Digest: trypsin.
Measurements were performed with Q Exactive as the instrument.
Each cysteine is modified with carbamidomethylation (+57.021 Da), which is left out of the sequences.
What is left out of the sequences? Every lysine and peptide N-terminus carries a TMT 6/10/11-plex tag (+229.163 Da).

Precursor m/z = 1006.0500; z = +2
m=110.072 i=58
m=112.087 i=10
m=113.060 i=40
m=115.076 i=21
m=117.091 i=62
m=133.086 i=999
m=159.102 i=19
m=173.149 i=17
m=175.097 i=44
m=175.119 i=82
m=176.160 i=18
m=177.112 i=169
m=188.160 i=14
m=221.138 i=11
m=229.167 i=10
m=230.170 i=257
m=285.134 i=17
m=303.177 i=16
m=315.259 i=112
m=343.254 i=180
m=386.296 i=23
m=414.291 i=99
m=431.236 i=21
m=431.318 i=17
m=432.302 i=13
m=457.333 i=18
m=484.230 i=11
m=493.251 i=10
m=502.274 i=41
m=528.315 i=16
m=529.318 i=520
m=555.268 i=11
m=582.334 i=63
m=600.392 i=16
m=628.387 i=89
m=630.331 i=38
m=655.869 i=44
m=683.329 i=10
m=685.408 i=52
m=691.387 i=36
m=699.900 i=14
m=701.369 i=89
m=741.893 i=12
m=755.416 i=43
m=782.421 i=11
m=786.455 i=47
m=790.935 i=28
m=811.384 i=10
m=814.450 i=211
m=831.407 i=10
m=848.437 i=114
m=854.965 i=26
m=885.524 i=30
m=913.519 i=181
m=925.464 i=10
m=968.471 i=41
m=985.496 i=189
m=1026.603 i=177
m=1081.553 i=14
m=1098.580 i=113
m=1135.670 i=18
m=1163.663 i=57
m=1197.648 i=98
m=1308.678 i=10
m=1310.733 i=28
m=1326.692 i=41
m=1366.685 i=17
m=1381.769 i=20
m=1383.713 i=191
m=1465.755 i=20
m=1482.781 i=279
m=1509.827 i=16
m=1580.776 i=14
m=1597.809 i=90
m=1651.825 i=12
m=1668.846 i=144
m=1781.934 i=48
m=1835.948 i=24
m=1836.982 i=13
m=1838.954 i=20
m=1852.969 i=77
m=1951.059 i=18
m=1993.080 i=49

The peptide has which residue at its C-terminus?
R (arginine).

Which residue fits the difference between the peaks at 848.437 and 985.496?
The residue matching the gap of 137.059 is histidine (H), residue mass 137.059.

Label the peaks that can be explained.
Imm-H 110.072; Imm-R-17 112.087; y1 175.119; intact tag 230.170; internal HF 285.134; y2 303.177; a1 315.259; b1 343.254; a2 386.296; b2 414.291; y3 431.236; internal HFAQ 484.230; y8(2+) 493.251; y4 502.274; b3 529.318; b9(2+) 582.334; a4 600.392; b4 628.387; y5 630.331; b10(2+) 655.869; b5 685.408; b11(2+) 691.387; y6 701.369; y13(2+) 741.893; b12(2+) 755.416; b13-17(2+) 782.421; a6 786.455; b13(2+) 790.935; b6 814.450; y7-17 831.407; y7 848.437; b14(2+) 854.965; a7 885.524; b7 913.519; y8-17 968.471; y8 985.496; b8 1026.603; y9-17 1081.553; y9 1098.580; a9 1135.670; b9 1163.663; y10 1197.648; y11-18 1308.678; b10 1310.733; y11 1326.692; y12-17 1366.685; b11 1381.769; y12 1383.713; y13-17 1465.755; y13 1482.781; b12 1509.827; y14-17 1580.776; y14 1597.809; y15-17 1651.825; y15 1668.846; b15 1836.982

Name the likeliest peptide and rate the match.
1) LADVGEVIHFAQAQQR (confident, 99%)